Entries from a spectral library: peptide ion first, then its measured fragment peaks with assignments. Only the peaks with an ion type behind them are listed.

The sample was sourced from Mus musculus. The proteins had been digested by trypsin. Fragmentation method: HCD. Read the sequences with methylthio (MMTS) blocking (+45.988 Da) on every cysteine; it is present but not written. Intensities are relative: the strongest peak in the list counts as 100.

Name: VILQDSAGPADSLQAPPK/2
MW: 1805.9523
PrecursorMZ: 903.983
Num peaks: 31
147.113 5 y(1)
169.097 4 internal-PA
173.128 3 internal-SL-CO
185.165 35 a(2)
201.123 4 internal-SL
213.160 57 b(2)
242.150 24 internal-LQ
244.093 14 internal-QD
244.165 20 y(2)
284.124 4 internal-PAD
313.114 4 internal-QDS-H2O
323.207 5 y(3)-H2O
326.244 13 b(3)
331.126 5 internal-QDS
341.218 100 y(3)
357.177 19 internal-LQD
412.254 21 y(4)
444.209 4 internal-LQDS
512.278 5 y(10)(2+)
540.312 6 y(5)
612.299 5 internal-PADSLQ
740.431 19 y(7)
789.401 5 y(16)-NH3(2+)
855.456 15 y(8)
1023.546 49 y(10)
1080.569 85 y(11)
1151.604 23 y(12)
1238.644 28 y(13)
1353.666 44 y(14)
1464.700 12 y(15)-NH3
1481.716 6 y(15)
Reliability: 0.99